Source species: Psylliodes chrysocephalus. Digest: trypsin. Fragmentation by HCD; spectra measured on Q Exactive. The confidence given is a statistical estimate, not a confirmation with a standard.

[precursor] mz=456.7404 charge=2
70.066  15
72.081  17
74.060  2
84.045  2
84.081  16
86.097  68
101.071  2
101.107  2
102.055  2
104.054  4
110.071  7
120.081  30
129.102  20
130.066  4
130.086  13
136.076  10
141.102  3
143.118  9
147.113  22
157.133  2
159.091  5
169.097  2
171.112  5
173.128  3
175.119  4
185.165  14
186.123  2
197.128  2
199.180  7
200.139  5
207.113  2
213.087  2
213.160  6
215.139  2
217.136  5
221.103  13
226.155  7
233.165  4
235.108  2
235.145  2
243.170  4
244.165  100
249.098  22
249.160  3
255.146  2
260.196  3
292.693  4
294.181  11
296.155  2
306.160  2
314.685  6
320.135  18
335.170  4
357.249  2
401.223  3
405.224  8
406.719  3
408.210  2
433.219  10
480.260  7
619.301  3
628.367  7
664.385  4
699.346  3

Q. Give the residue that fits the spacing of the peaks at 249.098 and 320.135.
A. A residue mass of 71.037, that of alanine (A), matches the observed gap of 71.037.

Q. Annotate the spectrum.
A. 84.045 a1, 84.081 immonium K-NH3, 86.097 immonium L/I, 101.071 immonium Q, 101.107 immonium K, 110.071 immonium H, 120.081 immonium F, 129.102 y1-H2O, 130.086 y1-NH3, 147.113 y1, 159.091 immonium W, 221.103 a2, 249.098 b2, 294.181 y2, 320.135 b3, 401.223 y6++, 405.224 a4, 433.219 b4, 480.260 y3, 619.301 b5, 664.385 y5

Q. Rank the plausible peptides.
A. (pyro)-QHAIWFK
How sure: 0.99

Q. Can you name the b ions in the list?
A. b2, b3, b4 and b5.

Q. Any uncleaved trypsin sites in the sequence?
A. None were missed.